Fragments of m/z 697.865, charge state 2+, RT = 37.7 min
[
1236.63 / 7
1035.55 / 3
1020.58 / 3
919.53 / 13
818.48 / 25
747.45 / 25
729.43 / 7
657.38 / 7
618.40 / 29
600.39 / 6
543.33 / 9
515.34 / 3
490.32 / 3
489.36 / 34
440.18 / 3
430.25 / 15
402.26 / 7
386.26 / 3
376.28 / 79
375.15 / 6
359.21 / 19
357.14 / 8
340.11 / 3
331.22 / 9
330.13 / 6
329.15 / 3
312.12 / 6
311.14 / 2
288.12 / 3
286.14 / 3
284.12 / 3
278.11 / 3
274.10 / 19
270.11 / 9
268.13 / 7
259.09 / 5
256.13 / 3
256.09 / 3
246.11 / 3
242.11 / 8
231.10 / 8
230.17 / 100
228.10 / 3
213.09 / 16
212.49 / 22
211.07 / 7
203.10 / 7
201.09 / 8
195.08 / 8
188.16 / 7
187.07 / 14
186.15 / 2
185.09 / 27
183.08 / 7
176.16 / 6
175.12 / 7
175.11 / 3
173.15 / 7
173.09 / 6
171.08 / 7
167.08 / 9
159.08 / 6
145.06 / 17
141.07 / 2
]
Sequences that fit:
1. SGETTTAEEIK[+229.1629] (99%)
Modifications: a TMT 6/10/11-plex tag on K11
Monoisotopic mass: 1393.7139 Da
Intensity explained: 56%
Bond coverage: 9 of 10
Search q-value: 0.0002
Taxon: Mus musculus
Measured neutral mass: 1393.715 Da
Fragment annotation:
145.06  b2
230.17  whole tag
246.11  a3
256.09  b3-H2O
270.11  internal GET-H2O
274.10  b3
288.12  internal GET
312.12  internal AEE-H2O
330.13  internal AEE
357.14  b4-H2O
375.15  b4
376.28  y1
489.36  y2
600.39  y3-H2O
618.40  y3
729.43  y4-H2O
747.45  y4
818.48  y5
919.53  y6
1020.58  y7

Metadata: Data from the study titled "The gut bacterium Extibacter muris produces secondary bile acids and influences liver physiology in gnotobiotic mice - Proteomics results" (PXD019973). The sample is from Mus musculus. Mice were colonized from birth with the minimal microbiota Oligo-MM with or without Extibacter muris and fed a low-fat or high-fat diet for eight weeks. Liver proteomes were measured by TMT-labelled untargeted proteomics to assess the effect of E. muris colonization. Liver lysed in urea/CHAPS buffer, desalted, TMT-10-plex labelled; nano-UPLC (C18, 150 min gradient) on Q Exactive HF; search against mouse UniProt in ProteomeDiscoverer 2.2. Recorded for this sample: material: liver. Enzyme: trypsin. Measured on Q Exactive HF.